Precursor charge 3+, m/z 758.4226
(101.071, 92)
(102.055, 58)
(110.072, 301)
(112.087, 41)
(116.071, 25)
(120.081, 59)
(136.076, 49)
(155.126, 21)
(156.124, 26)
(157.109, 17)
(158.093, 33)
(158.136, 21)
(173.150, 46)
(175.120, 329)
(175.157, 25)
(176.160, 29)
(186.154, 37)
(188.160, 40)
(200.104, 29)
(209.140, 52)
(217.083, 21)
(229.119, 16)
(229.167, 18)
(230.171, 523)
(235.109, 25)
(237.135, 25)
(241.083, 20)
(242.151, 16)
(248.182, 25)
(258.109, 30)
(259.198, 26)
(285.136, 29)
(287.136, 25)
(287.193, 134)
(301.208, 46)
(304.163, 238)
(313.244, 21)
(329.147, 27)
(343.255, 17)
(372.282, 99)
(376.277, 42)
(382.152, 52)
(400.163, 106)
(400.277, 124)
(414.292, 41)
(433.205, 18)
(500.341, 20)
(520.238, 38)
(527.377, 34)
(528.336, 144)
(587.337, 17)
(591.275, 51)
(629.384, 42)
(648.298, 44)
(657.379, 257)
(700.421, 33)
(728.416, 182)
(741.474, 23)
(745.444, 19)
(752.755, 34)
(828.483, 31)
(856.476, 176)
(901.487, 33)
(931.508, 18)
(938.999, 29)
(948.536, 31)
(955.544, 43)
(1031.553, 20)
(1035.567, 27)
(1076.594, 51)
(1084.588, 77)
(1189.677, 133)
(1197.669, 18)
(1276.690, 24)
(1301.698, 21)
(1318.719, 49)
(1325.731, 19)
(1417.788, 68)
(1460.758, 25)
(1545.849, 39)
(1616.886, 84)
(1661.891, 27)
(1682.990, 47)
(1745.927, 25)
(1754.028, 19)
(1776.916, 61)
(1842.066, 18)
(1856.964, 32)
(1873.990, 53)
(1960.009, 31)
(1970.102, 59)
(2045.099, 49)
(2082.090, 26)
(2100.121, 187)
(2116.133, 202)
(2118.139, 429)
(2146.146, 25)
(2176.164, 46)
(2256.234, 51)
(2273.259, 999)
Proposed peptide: [TMT6plex]-GIQEAQVELQK[TMT6plex]ASEER
Match confidence: confident
Modifications: a TMT 6/10/11-plex tag on the N-terminus and a TMT 6/10/11-plex tag on K11 | Formula: C91[13C]8H167N25[15N]2O33 | Theoretical neutral mass: 2272.2429 Da | Share of listed intensity explained: 63% | Cleavages seen: 15 of 15 | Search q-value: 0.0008 | Protein: Pyridoxal-dependent decarboxylase domain-containing protein 1 (PDXDC1, Q6P996) | Measured neutral mass: 2272.246 Da | Residues whose order the peaks leave open: none
Peak identities: 101.071 [immonium Q] | 102.055 [immonium E] | 112.087 [immonium R-NH3] | 157.109 [y1-H2O] | 158.093 [y1-NH3] | 175.120 [y1] | 230.171 [intact tag] | 259.198 [a1] | 287.136 [y2-NH3] | 287.193 [b1] | 304.163 [y2] | 329.147 [internal QEA] | 372.282 [a2] | 400.277 [b2] | 433.205 [y3] | 500.341 [a3] | 520.238 [y4] | 528.336 [b3] | 591.275 [y5] | 629.384 [a4] | 657.379 [b4] | 700.421 [a5] | 728.416 [b5] | 752.755 [prec-NH3^3] | 828.483 [a6] | 856.476 [b6] | 931.508 [y6-NH3] | 948.536 [y6] | 955.544 [b7] | 1076.594 [y7] | 1084.588 [b8] | 1189.677 [y8] | 1197.669 [b9] | 1301.698 [y9-NH3] | 1318.719 [y9] | 1325.731 [b10] | 1417.788 [y10] | 1545.849 [y11] | 1616.886 [y12] | 1682.990 [b11] | 1745.927 [y13] | 1754.028 [b12] | 1856.964 [y14-NH3] | 1873.990 [y14] | 1970.102 [b14] | 2273.259 [prec]

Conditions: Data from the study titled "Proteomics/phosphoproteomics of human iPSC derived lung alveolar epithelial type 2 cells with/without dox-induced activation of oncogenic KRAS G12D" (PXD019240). Organism of origin: Homo sapiens. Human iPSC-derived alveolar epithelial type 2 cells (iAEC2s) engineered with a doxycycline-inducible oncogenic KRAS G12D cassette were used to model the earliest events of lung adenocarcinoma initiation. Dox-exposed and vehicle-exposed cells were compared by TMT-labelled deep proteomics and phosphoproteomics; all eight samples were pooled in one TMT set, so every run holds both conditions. Experimental condition: strain: iPSC line with NKX2-1 GFP and SFTPC tdTomato reporters; material: iPSC-derived alveolar epithelial type 2 cells; genotype: doxycycline-inducible KRAS G12D in AAVS1; extract: whole proteome; tmt mix: doxycycline vs vehicle. The proteins had been digested by trypsin. Instrument = Q Exactive HF-X. Note that fragments of known charge are reported as if singly charged.